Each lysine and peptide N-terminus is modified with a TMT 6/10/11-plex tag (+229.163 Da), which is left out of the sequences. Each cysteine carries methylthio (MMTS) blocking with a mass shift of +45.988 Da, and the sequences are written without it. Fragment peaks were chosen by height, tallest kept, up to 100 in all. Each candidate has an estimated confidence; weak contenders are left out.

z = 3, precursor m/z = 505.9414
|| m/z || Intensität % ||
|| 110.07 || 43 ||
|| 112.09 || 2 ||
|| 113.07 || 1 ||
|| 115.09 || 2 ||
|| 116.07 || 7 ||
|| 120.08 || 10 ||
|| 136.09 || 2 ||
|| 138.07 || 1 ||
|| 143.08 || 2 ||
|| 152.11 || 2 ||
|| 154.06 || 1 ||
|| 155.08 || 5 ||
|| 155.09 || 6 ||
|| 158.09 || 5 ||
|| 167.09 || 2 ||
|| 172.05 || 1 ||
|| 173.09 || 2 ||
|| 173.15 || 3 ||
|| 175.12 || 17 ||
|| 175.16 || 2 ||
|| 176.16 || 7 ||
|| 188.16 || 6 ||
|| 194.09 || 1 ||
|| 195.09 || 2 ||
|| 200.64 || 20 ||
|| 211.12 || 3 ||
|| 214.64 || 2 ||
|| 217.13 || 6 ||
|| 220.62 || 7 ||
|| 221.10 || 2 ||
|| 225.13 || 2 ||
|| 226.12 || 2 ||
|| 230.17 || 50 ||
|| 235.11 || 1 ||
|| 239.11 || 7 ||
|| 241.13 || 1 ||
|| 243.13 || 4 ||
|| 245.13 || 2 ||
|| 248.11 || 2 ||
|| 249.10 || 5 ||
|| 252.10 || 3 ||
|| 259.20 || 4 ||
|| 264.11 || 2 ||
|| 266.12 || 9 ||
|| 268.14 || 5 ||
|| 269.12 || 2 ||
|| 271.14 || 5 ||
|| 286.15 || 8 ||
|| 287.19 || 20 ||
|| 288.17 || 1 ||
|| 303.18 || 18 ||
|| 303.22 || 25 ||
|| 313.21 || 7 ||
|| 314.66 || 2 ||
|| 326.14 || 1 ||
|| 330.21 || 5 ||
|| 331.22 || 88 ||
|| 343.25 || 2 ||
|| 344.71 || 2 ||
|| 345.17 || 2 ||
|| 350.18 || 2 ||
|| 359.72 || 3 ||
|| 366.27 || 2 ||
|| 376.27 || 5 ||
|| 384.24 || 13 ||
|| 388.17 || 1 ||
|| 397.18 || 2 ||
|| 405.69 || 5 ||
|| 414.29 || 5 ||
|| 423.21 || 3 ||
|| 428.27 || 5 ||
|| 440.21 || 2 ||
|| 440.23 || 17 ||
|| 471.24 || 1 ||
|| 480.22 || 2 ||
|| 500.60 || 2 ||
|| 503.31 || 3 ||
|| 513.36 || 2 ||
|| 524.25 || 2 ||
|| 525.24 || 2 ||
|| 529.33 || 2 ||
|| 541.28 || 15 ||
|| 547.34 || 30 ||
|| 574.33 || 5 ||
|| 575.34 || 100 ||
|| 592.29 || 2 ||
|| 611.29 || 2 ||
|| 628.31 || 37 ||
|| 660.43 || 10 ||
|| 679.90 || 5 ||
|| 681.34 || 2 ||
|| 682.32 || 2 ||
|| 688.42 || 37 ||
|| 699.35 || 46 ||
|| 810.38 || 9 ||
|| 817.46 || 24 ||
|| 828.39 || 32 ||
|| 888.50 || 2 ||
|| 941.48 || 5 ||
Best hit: TPFLEASTHQR
Conf.: confident
Modifications: only the fixed ones
Molecular formula: C64[13C]4H107N18[15N]O20
Mass error: -1.4 ppm
Share of listed intensity explained: 78%
Backbone bonds with an ion: 10 of 10
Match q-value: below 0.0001
Precursor neutral mass: 1514.802 Da
Order taken from the database: none
Peak annotations:
| m/z | ion |
|---|---|
| 110.07 | imm(H) |
| 112.09 | imm(R-NH3) |
| 120.08 | imm(F) |
| 158.09 | y(1)-NH3 |
| 175.12 | y(1) |
| 211.12 | TH-CO internal |
| 217.13 | PF-CO internal |
| 220.62 | y(3)(2+) |
| 221.10 | TH-H2O internal |
| 230.17 | tag ion |
| 239.11 | TH internal |
| 243.13 | LE internal |
| 245.13 | PF internal |
| 266.12 | HQ internal |
| 271.14 | y(4)(2+) |
| 286.15 | y(2)-NH3 |
| 303.18 | y(2) |
| 303.22 | a(1) |
| 314.66 | y(5)(2+) |
| 326.14 | STH internal |
| 331.22 | b(1) |
| 350.18 | y(6)(2+) |
| 397.18 | ASTH internal |
| 405.69 | y(7)-H2O(2+) |
| 423.21 | y(3)-NH3 |
| 428.27 | b(2) |
| 440.23 | y(3) |
| 471.24 | y(8)(2+) |
| 524.25 | y(4)-NH3 |
| 541.28 | y(4) |
| 547.34 | a(3) |
| 575.34 | b(3) |
| 611.29 | y(5)-NH3 |
| 628.31 | y(5) |
| 660.43 | a(4) |
| 681.34 | y(6)-H2O |
| 682.32 | y(6)-NH3 |
| 688.42 | b(4) |
| 699.35 | y(6) |
| 810.38 | y(7)-H2O |
| 817.46 | b(5) |
| 828.39 | y(7) |
| 888.50 | b(6) |
| 941.48 | y(8) |

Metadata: Species in the dataset: Mus musculus and Rattus norvegicus. Digestion enzyme: trypsin. For these measurements the instrument was Q Exactive HF.